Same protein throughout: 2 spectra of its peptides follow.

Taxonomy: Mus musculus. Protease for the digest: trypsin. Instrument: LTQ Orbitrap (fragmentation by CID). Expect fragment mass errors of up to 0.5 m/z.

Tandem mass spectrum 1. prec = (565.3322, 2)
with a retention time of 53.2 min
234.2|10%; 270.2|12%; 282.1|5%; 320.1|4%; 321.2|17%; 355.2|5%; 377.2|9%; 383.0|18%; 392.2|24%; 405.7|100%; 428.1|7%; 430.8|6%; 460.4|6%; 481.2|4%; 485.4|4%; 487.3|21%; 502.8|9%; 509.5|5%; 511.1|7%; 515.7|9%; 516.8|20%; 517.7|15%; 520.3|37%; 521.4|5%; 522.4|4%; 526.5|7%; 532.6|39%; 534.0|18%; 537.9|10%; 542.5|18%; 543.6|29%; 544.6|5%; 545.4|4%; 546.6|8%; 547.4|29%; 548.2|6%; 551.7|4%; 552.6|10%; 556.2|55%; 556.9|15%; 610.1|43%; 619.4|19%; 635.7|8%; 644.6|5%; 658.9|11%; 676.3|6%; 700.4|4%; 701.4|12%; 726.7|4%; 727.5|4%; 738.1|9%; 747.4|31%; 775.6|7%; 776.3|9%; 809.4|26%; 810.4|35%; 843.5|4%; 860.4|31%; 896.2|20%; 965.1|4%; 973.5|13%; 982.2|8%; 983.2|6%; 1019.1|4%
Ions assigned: 234.2 y2 | 321.2 y3 | 392.2 y4 | 520.3 y5 | 619.4 y6 | 747.4 y7 | 860.4 y8 | 430.8 y8 2+ | 973.5 y9 | 487.3 y9 2+ | 270.2 b2 | 383.0 b3 | 511.1 b4 | 809.4 b7 | 843.5 y8-NH3 | 355.2 a3 | 556.2 prec-H2O 2+ | 521.4 y5 isotope
Best candidate: (carb)-LLLQVQASSK [fairly confident]

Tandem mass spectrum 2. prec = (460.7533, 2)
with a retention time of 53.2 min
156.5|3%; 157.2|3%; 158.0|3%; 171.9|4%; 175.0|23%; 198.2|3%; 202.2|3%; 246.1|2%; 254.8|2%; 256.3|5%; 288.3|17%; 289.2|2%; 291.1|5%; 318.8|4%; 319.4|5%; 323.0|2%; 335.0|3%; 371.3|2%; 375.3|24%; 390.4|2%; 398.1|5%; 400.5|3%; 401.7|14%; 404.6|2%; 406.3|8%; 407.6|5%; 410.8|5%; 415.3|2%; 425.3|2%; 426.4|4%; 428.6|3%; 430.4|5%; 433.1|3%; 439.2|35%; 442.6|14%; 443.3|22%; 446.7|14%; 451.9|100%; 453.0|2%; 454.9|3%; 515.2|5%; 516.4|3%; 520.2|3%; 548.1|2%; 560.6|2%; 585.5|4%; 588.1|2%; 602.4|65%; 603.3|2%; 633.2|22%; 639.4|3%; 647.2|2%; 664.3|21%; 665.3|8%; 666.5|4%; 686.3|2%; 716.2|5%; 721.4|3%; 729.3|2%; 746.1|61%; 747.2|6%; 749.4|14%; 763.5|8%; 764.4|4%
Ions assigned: 175.0 y1 | 288.3 y2 | 515.2 y4 | 602.4 y5 | 749.4 y6 | 375.3 y6 2+ | 171.9 b2 | 406.3 b4 | 520.2 b5 | 633.2 b6 | 746.1 b7 | 158.0 y1-NH3 | 401.7 y7-H2O 2+ | 729.3 b7-NH3 | 291.1 a3 | 451.9 prec-H2O 2+ | 603.3 y5 isotope | 747.2 b7 isotope
Best candidate: (carb)-GAFSNILR [fairly confident]

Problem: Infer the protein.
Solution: ADP/ATP translocase 4 (Slc25a31, Q3V132).

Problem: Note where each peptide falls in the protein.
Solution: LLLQVQASSK (47-56), GAFSNILR (284-291).

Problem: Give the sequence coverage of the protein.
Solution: Covered residues: 18/320 (6%).